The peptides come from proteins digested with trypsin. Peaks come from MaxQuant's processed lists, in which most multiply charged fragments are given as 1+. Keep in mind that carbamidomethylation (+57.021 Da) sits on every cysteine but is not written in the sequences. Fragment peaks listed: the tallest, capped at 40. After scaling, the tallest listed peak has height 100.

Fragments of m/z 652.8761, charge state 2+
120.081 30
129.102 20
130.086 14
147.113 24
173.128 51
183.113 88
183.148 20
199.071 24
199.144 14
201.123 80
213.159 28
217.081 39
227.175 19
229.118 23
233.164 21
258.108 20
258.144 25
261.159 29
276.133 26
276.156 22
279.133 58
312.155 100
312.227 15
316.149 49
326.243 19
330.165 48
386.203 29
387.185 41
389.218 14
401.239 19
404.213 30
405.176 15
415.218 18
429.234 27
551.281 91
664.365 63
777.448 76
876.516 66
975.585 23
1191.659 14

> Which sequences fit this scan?
LSEVVLLFQEK (prob. 99%)

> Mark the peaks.
147.113	y1
276.156	y2
404.213	y3
551.281	y4
664.365	y5
777.448	y6
876.516	y7
975.585	y8
1191.659	y10
201.123	b2
330.165	b3
429.234	b4
129.102	y1-H2O
130.086	y1-NH3
258.144	y2-H2O
386.203	y3-H2O
387.185	y3-NH3
183.113	b2-H2O
312.155	b3-H2O
173.128	a2
401.239	a4
199.071	int SE-H2O
199.144	int VV
213.159	int VL
217.081	int SE
227.175	int LL
229.118	int EV
233.164	int LF-CO
258.108	int QE
261.159	int LF
276.133	int FQ
312.227	int VVL
316.149	int SEV
326.243	int VLL
389.218	int LFQ
405.176	int FQE
415.218	int SEVV
120.081	Imm-F

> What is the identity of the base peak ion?
You are looking at b3-H2O at m/z 312.155, which corresponds to the first 3 residues (LSE), charge 1+ after loss of water.

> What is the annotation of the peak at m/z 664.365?
The ion observed at m/z 664.365 is y5. It represents the last 5 residues (LFQEK), charge 1+.

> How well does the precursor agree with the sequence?
Using the theoretical m/z of 652.8767, one obtains an error of -0.8 ppm.

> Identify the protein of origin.
Dynein heavy chain, cytoplasmic (LOC118274050, A0A9R0EEP0, Spodoptera frugiperda), residues 832 to 842 (other genes whose proteins hold it: 2).